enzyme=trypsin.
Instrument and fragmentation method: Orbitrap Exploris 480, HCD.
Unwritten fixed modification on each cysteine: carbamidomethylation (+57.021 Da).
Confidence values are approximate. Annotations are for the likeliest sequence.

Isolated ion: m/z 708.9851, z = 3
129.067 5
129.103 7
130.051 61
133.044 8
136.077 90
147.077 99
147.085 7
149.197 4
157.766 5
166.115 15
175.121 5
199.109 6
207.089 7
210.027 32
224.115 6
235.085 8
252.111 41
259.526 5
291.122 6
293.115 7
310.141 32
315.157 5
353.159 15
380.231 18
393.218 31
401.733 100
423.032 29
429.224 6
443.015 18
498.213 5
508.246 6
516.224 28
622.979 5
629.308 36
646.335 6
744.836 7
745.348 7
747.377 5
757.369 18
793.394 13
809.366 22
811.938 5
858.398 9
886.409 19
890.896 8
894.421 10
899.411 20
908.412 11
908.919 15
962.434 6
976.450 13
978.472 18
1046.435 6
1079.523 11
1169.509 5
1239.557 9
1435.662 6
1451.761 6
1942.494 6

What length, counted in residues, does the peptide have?
Peptide length = 17 residues.

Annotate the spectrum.
147.077 y1 +Q; 310.141 y2 +Y; 508.246 y4 +PT; 793.394 y6 +RE; 978.472 y8 +GQ; 1079.523 y9 +T; 1239.557 y10 +C; 252.111 b2 +HN; 353.159 b3 +T; 516.224 b4 +Y; 629.308 b5 +L; 315.157 b5^2; 757.369 b6 +Q; 886.409 b7 +E; 1046.435 b8 +C; 744.836 b12^2; 809.366 b13^2 +E; 908.412 b15^2 +PT; 129.067 y1-H2O; 130.051 y1-NH3; 293.115 y2-NH3; 235.085 b2-NH3; 498.213 b4-H2O; 899.411 b15-H2O^2; 224.115 a2; 199.109 int. PT; 133.044 immonium C(cam); 136.077 immonium Y; 908.919 b15^2+i

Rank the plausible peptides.
HNTYLQECTGQREPTYQ [0.99]

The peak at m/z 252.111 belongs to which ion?
The ion at m/z 252.111 is b2, corresponding to the first 2 residues (HN), charge 1+.

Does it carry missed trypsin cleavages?
Yes; the enzyme missed 1, after R12.

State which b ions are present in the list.
b2, b3, b4, b5, b6, b7, b8, b12, b13 and b15.